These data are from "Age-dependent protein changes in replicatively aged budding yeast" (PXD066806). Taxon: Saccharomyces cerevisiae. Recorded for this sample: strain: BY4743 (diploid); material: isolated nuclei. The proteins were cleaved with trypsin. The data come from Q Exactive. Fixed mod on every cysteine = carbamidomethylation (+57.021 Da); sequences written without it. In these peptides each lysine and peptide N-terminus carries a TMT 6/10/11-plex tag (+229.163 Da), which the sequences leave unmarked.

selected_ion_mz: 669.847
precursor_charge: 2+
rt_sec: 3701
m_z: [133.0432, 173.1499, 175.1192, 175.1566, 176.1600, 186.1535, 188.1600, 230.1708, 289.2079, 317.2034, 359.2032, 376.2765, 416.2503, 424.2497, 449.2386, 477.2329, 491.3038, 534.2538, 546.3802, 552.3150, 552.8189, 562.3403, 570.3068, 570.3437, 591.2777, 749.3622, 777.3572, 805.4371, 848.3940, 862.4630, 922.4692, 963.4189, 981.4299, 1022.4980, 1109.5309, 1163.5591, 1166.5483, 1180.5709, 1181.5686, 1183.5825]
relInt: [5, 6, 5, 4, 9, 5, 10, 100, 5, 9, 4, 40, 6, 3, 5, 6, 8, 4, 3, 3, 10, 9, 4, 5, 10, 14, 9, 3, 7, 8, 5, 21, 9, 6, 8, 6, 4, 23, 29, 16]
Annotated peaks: {"immonium C(cam)": 133.04, "cleaved tag": 230.17, "a1": 289.21, "b1": 317.20, "y1": 376.28, "a2": 449.24, "b2": 477.23, "y2": 491.30, "b3": 534.25, "y3": 562.34, "b4": 591.28, "a5": 749.36, "b5": 777.36, "y5": 805.44, "b6": 848.39, "y6": 862.46, "b7": 963.42, "y7": 1022.50}
Assignment: SCGGWADK (near certain, 99%)
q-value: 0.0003 | Source protein: Aldehyde dehydrogenase 5, mitochondrial (ALD5, P40047) | Residues: 152-159 | Residues the ladder does not order: none